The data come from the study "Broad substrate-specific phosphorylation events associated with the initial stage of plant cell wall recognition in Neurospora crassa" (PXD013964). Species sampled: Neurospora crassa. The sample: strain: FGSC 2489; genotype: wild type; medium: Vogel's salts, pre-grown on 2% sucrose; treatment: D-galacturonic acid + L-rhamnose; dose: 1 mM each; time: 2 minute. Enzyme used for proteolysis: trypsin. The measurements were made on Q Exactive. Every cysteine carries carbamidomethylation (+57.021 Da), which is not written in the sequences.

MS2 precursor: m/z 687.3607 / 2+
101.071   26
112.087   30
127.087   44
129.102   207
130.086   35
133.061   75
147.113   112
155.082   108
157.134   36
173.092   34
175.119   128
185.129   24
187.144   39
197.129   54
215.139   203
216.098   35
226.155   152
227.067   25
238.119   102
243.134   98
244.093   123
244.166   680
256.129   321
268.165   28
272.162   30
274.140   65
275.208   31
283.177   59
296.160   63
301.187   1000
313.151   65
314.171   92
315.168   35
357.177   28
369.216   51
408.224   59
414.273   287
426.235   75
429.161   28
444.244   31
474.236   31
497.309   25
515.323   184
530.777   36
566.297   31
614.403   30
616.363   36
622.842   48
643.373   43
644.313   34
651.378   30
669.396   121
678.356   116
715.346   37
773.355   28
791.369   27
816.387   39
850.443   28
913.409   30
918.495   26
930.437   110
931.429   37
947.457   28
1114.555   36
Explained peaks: 175.119: y1 | 947.457: y8 | 474.236: y8++ | 530.777: y9++ | 566.297: y10++ | 622.842: y11++ | 243.134: b2 | 314.171: b3 | 644.313: y5-NH3 | 715.346: y6-NH3 | 930.437: y8-NH3 | 1114.555: y10-NH3 | 296.160: b3-H2O | 215.139: a2 | 678.356: precursor-H2O++ | 112.087: imm(R-NH3)
Suggested sequence: EIAINTAESNRR (prob. 0.90)
Modified residues: none
Chemical formula: C55H96N20O21
Error: +0.7 ppm
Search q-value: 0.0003
From protein: T-complex protein 1 subunit eta (NCU09700, Q7S2S6)
Protein positions: 142-153
Neutral mass: 1372.707 Da
Residues whose order the peaks leave open: N5-R11